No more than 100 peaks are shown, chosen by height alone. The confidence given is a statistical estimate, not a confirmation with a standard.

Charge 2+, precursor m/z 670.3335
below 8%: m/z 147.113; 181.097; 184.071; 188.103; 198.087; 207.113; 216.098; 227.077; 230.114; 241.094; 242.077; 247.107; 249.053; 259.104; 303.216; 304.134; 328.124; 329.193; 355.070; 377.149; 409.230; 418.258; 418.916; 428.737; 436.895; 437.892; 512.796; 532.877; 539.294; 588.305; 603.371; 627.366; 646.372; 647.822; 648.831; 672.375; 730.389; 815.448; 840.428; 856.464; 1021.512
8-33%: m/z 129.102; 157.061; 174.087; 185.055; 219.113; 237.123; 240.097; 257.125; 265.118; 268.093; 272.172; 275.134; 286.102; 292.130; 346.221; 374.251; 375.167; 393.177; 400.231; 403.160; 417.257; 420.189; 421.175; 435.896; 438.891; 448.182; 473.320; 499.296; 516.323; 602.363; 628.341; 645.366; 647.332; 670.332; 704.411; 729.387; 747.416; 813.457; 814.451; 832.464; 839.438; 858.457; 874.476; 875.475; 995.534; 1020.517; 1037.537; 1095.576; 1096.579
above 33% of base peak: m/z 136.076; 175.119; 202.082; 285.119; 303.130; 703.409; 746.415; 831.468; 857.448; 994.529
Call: SNTYQTEVAK(carb)R, highly likely
Precursor error: -0.3 ppm; Share of listed intensity explained: 56%; Bond coverage: 9 of 10; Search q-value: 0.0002; Protein match: Phosphoenolpyruvate carboxylase (ppc, A0A918Q298); Taxon: Echinicola pacifica; Precursor neutral mass: 1338.652 Da; Order not shown by the fragments: S1-N2
Peak assignments:
- y1+, 175.119
- y2+, 346.221
- y3+, 417.257
- y4+, 516.323
- y5+, 645.366
- y6+, 746.415
- y7+, 874.476
- y8+, 1037.537
- b2+, 202.082
- b3+, 303.130
- y2-NH3+, 329.193
- y3-NH3+, 400.231
- y4-NH3+, 499.296
- y5-NH3+, 628.341
- y6-NH3+, 729.387
- y7-H2O+, 856.464
- y7-NH3+, 857.448
- y7-H2O++, 428.737
- y8-NH3+, 1020.517
- b2-H2O+, 184.071
- b2-NH3+, 185.055
- b3-H2O+, 285.119
- b3-NH3+, 286.102
- b4-H2O+, 448.182
- a2+, 174.087
- a3+, 275.134
- p++, 670.332
- int NT-CO, 188.103
- int NT-H2O, 198.087
- int NT, 216.098
- int QT, 230.114
- int TY-CO, 237.123
- int TY-H2O, 247.107
- int TY, 265.118
- int YQ, 292.130
- int TYQ-H2O, 375.167
- int TYQ, 393.177
- Imm-Y, 136.076
- b3+ 13C, 304.134
- y3+ 13C, 418.258
- y5+ 13C, 646.372
- y6-NH3+ 13C, 730.389
- y6+ 13C, 747.416
- y7-NH3+ 13C, 858.457
- y7+ 13C, 875.475
- y8-NH3+ 13C, 1021.512

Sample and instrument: Digestion protease: trypsin.